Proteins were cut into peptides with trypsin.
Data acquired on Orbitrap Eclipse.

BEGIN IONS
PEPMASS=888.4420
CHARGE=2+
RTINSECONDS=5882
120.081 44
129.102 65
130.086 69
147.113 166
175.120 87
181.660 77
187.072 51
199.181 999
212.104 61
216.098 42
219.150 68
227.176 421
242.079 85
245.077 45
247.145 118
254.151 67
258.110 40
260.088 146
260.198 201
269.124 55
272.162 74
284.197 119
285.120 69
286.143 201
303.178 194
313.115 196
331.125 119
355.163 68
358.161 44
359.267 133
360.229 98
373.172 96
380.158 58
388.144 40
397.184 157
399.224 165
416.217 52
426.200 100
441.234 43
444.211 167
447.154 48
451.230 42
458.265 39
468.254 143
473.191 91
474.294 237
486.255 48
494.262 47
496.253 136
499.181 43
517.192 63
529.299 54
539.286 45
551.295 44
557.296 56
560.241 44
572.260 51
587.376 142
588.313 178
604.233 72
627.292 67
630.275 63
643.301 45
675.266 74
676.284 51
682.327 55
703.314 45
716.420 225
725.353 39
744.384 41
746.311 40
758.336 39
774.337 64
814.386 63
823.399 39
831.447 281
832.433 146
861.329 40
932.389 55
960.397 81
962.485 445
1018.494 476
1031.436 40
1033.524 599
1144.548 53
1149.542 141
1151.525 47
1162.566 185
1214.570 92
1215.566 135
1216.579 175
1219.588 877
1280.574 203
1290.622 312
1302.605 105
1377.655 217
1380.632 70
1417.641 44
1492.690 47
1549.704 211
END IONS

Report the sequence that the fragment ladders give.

The precursor, m/z 888.4420 with charge state 2+, has neutral mass 1774.869 Da.

y series, C-terminal end first, starting from the mass of water plus a proton (19.018):
y1 147.113: +128.095 = K
y2 260.198: +113.085 = L/I
y3 359.267: +99.069 = V
y4 474.294: +115.027 = D
y5 587.376: +113.082 = L/I
y6 716.420: +129.044 = E
y7 831.447: +115.027 = D
y8 962.485: +131.038 = M
y9 1033.524: +71.039 = A
y10 1162.566: +129.042 = E
y11 1219.588: +57.022 = G
y12 1290.622: +71.034 = A
y13 1377.655: +87.033 = S
y14 1492.690: +115.035 = D
y15 1549.704: +57.014 = G
Gap between the last y ion and the whole peptide (MH+): 226.17 = a mass that would fit L/I + L/I

b series, read from the N-terminus, beginning at a proton (1.007):
b2 227.176: +226.169 = a mass that would fit L/I + L/I
b3 284.197: +57.021 = G
b4 399.224: +115.027 = D
b5 486.255: +87.031 = S
b6 557.296: +71.041 = A
b? 814.386: +257.090 = a gap, perhaps C(+57.02) + P, or E + Q

These singly charged ions give only part of the sequence: <gap 226.169>GDSAGEAMDELDVLK. I and L are not distinguished.

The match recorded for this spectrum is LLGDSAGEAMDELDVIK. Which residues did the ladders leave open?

226.169 = LL (calculated 226.168)
The whole peptide comes to 1774.866 Da, against 1774.869 measured.

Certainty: near certain, 99%
Identified fragments:
ion	m/z
y(1)	147.113
y(2)	260.198
y(3)	359.267
y(4)	474.294
y(5)	587.376
y(6)	716.420
y(7)	831.447
y(8)	962.485
y(9)	1033.524
y(10)	1162.566
y(11)	1219.588
y(12)	1290.622
y(13)	1377.655
y(14)	1492.690
y(15)	1549.704
b(2)	227.176
b(3)	284.197
b(4)	399.224
b(5)	486.255
b(6)	557.296
b(9)	814.386
b(13)	1302.605
y(1)-H2O	129.102
y(1)-NH3	130.086
y(10)-H2O	1144.548
b(6)-H2O	539.286
b(8)-H2O	725.353
a(2)	199.181
a(5)	458.265
a(6)	529.299
GE internal	187.072
SAG internal	216.098
GDS-H2O internal	242.079
DE internal	245.077
AGE internal	258.110
GDS internal	260.088
GDSA internal	331.125
DEL internal	358.161
LGDS internal	373.172
EAMD internal	447.154
DELD internal	473.191